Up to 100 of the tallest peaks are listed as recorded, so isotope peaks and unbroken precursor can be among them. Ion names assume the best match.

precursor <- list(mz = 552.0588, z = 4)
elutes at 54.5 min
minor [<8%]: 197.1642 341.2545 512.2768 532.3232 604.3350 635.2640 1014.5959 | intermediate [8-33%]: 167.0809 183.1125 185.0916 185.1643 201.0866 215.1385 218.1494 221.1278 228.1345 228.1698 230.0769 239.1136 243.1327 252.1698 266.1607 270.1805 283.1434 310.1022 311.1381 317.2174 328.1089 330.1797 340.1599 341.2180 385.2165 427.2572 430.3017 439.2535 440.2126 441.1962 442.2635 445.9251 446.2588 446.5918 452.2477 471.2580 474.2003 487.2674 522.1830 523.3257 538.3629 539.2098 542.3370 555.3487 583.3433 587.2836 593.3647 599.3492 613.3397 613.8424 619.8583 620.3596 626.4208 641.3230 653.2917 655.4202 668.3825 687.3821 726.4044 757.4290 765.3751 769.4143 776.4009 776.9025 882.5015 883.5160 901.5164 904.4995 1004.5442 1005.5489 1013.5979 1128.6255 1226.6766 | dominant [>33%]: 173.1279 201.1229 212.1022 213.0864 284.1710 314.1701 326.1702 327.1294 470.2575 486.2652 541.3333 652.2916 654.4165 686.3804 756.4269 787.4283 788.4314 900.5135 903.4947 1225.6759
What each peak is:
327.1294 → int PND
787.4283 → y(7)
686.3804 → y(6)
541.3333 → b(5)
326.1702 → int PDL
654.4165 → b(6)
652.2916 → int PNDPDL
486.2652 → y(4)
900.5135 → y(8)
314.1701 → int IEA
788.4314 → y(7) M+1
284.1710 → y(2)
1225.6759 → y(11)
539.2098 → int PNDPD
613.3397 → y(11) 2+
385.2165 → y(3)
599.3492 → y(5)
442.2635 → int KIEA
266.1607 → y(2)-H2O
1013.5979 → y(9)
901.5164 → y(8) M+1
440.2126 → int LPND
1226.6766 → y(11) M+1
687.3821 → y(6) M+1
776.4009 → y(14) 2+
228.1698 → b(2)
769.4143 → y(7)-H2O
1128.6255 → y(10)
653.2917 → int PNDPDL M+1
655.4202 → b(6) M+1
542.3370 → b(5) M+1
613.8424 → y(11) 2+ M+1
340.1599 → int TTH
626.4208 → a(6)
427.2572 → int IEAL
523.3257 → b(5)-H2O
439.2535 → int PDLL
882.5015 → y(8)-H2O
441.1962 → int DPDL
776.9025 → y(14) 2+ M+1
487.2674 → y(4) M+1
1014.5959 → y(9) M+1
604.3350 → y(11)-H2O 2+
341.2545 → b(3)
Likeliest peptide: VKIEALPNDPDLLTSLTTHK
Assignment confidence: confident
Modified residues: none | Chemical formula: C98H165N25O32 | Monoisotopic mass: 2204.2052 Da | Mass error: +0.4 ppm | Bonds covered: 14 of 19 | Protein: Uncharacterized protein (PTTT1_LOCUS2412, A0A8J9RY79) | Organism: Phaeodactylum tricornutum | Stretches of unproven order: V1-K2, E4-A5, P7-D9, H19-K20

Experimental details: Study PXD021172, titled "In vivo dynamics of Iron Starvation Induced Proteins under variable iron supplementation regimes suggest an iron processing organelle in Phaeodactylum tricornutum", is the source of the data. The biological source of the sample is Phaeodactylum tricornutum. Sample conditions: material: cells. Digestion protease: trypsin. Instrument of acquisition: Q Exactive Plus.